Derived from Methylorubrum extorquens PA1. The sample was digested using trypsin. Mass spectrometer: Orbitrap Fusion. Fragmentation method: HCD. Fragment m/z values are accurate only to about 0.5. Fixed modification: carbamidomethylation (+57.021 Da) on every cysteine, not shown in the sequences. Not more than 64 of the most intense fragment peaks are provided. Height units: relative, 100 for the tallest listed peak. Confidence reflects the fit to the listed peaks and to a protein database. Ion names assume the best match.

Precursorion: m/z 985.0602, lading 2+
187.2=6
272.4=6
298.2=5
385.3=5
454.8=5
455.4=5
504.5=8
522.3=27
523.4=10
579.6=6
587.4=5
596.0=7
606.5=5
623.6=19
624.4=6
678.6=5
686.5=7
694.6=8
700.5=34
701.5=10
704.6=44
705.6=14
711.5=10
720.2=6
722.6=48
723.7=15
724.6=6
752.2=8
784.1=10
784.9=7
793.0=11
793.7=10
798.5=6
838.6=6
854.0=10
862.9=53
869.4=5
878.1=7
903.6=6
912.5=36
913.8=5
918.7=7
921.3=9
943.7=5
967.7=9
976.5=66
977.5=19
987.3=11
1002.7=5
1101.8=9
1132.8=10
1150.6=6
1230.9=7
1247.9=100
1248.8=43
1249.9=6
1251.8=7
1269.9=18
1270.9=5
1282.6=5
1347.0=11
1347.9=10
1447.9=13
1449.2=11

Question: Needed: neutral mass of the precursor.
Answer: The value is 1968.106 Da, the product of (m/z − 1.00728) and 2.

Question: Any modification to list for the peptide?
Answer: No modification to report.

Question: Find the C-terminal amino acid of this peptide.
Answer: Lysine, K.

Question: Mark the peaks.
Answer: {"a2": 187.2, "b3": 272.4, "b4": 385.3, "b5-H2O": 504.5, "b5": 522.3, "b5 13C": 523.4, "b6": 623.6, "b6 13C": 624.4, "a7": 694.6, "y6": 700.5, "y6 13C": 701.5, "b7-H2O": 704.6, "b7-H2O 13C": 705.6, "b7": 722.6, "b7 13C": 723.7, "y14-H2O++": 784.1, "y14++": 793.0, "b16++": 862.9, "y16++": 878.1, "b17++": 912.5, "b9": 918.7, "p-H2O++": 976.5, "b11": 1132.8, "y11-NH3": 1230.9, "y11": 1247.9, "y11 13C": 1248.8, "b12-H2O": 1251.8, "b12": 1269.9, "b12 13C": 1270.9, "y12": 1347.0, "y12 13C": 1347.9, "y13": 1447.9}

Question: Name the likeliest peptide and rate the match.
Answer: TLGLHTVPVTLHPEVEVK
How sure: near certain
Competing matches: none

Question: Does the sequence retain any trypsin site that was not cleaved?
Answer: Missed cleavages: none.